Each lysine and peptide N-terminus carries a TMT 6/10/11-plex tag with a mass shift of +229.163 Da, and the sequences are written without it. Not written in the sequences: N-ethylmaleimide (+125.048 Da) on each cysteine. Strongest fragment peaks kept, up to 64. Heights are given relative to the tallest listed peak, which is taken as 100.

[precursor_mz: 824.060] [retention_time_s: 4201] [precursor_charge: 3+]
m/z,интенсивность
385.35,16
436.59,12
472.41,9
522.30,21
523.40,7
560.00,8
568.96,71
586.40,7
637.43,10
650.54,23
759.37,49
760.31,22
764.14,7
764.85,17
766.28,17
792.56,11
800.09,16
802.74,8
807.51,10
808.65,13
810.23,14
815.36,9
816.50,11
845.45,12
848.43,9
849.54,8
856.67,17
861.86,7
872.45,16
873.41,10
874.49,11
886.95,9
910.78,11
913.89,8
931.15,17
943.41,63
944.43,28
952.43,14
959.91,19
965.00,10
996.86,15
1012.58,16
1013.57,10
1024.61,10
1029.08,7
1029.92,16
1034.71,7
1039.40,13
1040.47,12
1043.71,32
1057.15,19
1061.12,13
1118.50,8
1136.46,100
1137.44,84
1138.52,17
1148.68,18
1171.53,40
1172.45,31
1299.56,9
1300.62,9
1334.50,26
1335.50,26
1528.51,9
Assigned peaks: y3 = 385.35, y4 = 522.30, y5 = 637.43, y6 = 766.28, y7 = 952.43, y8 = 1039.40, y9 = 1136.46, y9 2+ = 568.96, y10 = 1299.56, y10 2+ = 650.54, y11 2+ = 764.14, y12 2+ = 800.09, y13 2+ = 856.67, y14 2+ = 913.89, b5 = 759.37, b6 = 872.45, b7 = 943.41, b8 = 1171.53, b8 2+ = 586.40, b9 = 1334.50, b15 2+ = 1043.71, b17 2+ = 1148.68, y9-H2O = 1118.50, y4 isotope = 523.40, b5 isotope = 760.31, b6 isotope = 873.41, b7 isotope = 944.43, y9 isotope = 1137.44, b8 isotope = 1172.45, y10 isotope = 1300.62, b9 isotope = 1335.50
Likeliest peptide: DVAEDLACYPSWEDHPLR
Probability: 99%
Modifications: only the fixed ones
Calculated monoisotopic mass: 2469.1474 Da
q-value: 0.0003
From protein: TRPM8 channel-associated factor 2 (Tcaf2, Q921K8)
Neutral mass: 2469.158 Da
Order taken from the database: D1-E4, P16-L17

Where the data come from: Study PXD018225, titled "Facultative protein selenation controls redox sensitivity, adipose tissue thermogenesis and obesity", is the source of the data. Source species: Mus musculus. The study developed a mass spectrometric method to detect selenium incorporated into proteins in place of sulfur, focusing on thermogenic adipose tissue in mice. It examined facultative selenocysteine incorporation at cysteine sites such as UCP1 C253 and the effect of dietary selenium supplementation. Proteins were proteolysed with trypsin. Tandem mass spectra were obtained on LTQ Orbitrap Velos by means of CID fragmentation. Fragment tolerance: 0.5 m/z.